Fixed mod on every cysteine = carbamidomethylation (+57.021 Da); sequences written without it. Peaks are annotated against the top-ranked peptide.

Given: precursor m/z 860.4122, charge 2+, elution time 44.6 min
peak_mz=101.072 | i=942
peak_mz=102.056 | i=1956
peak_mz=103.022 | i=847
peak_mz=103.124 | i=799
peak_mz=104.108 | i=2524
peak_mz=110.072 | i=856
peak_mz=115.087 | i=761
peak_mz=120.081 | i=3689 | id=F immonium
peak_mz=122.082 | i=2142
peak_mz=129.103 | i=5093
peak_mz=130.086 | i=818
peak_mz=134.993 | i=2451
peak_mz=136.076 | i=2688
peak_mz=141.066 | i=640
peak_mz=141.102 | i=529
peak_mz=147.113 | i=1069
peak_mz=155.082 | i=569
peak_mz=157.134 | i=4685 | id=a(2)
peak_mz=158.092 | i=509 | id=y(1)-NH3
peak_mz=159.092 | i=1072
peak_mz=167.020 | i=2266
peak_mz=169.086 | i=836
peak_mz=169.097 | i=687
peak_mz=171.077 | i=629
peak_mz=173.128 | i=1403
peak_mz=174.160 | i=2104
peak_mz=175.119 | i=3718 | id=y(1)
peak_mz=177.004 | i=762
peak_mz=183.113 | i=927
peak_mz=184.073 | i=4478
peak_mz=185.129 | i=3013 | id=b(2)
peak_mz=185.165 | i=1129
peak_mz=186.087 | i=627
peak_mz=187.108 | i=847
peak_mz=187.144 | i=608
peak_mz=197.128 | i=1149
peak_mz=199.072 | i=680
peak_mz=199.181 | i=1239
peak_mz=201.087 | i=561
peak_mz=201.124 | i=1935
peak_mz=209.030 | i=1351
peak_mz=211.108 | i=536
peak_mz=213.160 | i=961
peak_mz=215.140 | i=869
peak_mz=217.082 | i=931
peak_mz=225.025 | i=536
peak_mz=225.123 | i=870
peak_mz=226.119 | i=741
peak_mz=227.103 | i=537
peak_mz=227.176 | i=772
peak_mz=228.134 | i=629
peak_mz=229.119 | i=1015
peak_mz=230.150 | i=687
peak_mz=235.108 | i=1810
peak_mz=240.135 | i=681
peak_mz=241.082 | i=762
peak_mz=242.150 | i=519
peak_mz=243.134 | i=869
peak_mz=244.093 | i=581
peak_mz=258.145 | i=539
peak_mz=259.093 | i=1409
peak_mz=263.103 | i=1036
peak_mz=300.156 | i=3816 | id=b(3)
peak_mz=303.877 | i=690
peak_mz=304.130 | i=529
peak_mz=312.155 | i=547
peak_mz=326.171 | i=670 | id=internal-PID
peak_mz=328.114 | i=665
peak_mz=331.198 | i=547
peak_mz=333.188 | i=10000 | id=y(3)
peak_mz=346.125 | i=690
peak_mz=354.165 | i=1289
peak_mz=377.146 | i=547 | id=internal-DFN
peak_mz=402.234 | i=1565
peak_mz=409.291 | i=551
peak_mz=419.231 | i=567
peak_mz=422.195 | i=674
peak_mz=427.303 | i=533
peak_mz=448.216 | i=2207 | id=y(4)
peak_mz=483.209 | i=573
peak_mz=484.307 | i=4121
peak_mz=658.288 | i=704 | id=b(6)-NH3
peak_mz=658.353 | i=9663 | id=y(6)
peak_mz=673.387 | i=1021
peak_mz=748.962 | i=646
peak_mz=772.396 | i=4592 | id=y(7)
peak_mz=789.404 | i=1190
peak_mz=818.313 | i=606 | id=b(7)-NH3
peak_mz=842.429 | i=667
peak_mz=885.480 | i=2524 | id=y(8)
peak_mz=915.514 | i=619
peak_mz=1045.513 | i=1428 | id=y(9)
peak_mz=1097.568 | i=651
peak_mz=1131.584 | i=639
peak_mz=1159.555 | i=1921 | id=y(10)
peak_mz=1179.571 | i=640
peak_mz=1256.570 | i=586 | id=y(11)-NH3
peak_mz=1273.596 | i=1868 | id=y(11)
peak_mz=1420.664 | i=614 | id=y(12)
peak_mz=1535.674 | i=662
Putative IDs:
* AIDFNNCLNPIDGTR - 0.99
PTMs: only the fixed ones | Molecular formula: C72H114N22O25S | Matched intensity: 40% | Cleavages seen: 11 of 14 | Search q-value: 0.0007 | Observed mass: 1718.810 Da | Stretches of unproven order: A1-I2, P10-I11, G13-T14

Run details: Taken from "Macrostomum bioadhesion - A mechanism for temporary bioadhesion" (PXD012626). The sample comes from Macrostomum lignano. Sample details: strain: DV1. Peptides were produced with trypsin as the protease. Acquisition details: instrument Q Exactive, fragmentation HCD.